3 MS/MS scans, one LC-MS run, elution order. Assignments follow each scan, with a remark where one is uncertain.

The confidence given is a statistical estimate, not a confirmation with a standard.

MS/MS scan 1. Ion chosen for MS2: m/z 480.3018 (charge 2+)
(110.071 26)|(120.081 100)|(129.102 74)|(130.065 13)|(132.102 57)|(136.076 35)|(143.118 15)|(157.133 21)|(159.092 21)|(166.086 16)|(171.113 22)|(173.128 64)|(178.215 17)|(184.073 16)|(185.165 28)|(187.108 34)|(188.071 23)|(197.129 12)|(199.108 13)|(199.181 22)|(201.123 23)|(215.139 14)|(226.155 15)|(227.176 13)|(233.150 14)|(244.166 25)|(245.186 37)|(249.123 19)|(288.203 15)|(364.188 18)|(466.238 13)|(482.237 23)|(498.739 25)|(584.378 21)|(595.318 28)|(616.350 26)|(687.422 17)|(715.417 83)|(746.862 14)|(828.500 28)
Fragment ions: no assignments
Peptide: not identified

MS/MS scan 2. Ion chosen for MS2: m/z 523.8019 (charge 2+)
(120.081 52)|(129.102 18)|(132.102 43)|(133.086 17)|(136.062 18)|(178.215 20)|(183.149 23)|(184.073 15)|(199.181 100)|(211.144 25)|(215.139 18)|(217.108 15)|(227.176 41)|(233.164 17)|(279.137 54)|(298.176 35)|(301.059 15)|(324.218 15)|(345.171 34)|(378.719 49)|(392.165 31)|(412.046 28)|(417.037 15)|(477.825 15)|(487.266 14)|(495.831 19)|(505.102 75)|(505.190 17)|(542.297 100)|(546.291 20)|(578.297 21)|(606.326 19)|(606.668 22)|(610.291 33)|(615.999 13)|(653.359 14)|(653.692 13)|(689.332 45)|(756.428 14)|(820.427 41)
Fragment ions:
y_1 132.10
y_2 279.14
y_5 610.29
y_7 820.43
b_2 227.18
y_2-CH4SO 215.14
y_5-CH4SO 546.29
y_7-CH4SO 756.43
a_2 199.18
internal PIS 298.18
internal PFM(ox) 392.17
internal PISPF 542.30
internal PISPFM(ox) 689.33
F immonium 120.08
Peptide: LLPISPFM(ox)L [likely]

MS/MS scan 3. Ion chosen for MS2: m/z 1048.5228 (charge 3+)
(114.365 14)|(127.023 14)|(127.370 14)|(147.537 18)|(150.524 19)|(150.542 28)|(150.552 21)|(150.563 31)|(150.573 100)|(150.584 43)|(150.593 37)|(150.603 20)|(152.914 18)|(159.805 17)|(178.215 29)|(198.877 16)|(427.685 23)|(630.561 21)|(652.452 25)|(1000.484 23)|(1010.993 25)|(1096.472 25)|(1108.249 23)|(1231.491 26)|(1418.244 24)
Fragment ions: no assignments
Peptide: unknown

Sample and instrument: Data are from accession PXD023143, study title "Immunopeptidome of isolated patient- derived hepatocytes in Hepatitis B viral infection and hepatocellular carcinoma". Source organism: Homo sapiens. Recorded for this sample: extract: HLA-I bound peptides (immunoprecipitation). Proteolytic digestion was not part of the sample preparation. Which instrument and fragmentation? Orbitrap Fusion Lumos and HCD.